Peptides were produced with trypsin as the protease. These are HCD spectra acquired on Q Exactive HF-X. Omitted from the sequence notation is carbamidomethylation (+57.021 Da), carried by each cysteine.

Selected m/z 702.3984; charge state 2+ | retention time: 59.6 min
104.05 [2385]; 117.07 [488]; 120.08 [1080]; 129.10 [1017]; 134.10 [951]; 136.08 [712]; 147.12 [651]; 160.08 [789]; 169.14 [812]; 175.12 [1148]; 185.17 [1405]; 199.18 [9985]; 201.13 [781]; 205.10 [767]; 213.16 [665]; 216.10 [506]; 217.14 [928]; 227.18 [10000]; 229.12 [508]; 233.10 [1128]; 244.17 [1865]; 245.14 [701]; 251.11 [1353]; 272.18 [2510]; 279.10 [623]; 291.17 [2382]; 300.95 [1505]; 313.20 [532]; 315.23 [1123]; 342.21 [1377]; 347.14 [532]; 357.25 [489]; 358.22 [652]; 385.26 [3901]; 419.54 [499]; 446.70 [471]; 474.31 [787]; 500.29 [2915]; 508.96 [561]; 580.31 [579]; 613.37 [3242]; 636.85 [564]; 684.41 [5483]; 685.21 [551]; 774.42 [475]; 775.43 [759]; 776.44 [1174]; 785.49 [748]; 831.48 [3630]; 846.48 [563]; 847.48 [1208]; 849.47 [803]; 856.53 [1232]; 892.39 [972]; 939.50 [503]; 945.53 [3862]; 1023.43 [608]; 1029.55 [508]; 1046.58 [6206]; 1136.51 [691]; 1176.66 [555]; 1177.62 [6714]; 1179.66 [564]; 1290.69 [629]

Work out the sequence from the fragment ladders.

The precursor ion (m/z 702.3984, charge 2+) has a neutral mass of 1402.782 Da.

For the y series, read from the C-terminus and start from water plus a proton (19.018):
y1 175.12: +156.10 = R
y2 272.18: +97.06 = P
y3 385.26: +113.08 = L/I
y4 500.29: +115.03 = D
y5 613.37: +113.08 = L/I
y6 684.41: +71.04 = A
y7 831.48: +147.07 = F
y8 945.53: +114.05 = N
y9 1046.58: +101.05 = T
y10 1177.62: +131.04 = M
y11 1290.69: +113.07 = L/I
Delta (MH+ - last y): 113.10 = L/I

b ladder, starting at 1.007 for a proton, read from the N-terminus:
b2 227.18: +226.17 = maybe L/I + L/I
b3 358.22: +131.04 = M

The matching sequence is ILMTNFAIDLPR, which has a calculated mass of 1402.764 Da. Telling L from I takes more than these masses.

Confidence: secure
Interpreted peaks: 104.05 = imm. M, 120.08 = imm. F, 175.12 = y1, 199.18 = a2, 201.13 = internal ID-28, 205.10 = internal MT-28, 216.10 = internal TN, 217.14 = internal LM-28, 227.18 = b2, 229.12 = internal ID, 233.10 = internal MT, 245.14 = internal LM, 272.18 = y2, 342.21 = internal IDL, 347.14 = internal MTN, 358.22 = b3, 385.26 = y3, 500.29 = y4, 580.31 = y10-18^2, 613.37 = y5, 636.85 = y11-18^2, 684.41 = y6, 831.48 = y7, 945.53 = y8, 1029.55 = y9-17, 1046.58 = y9, 1177.62 = y10, 1290.69 = y11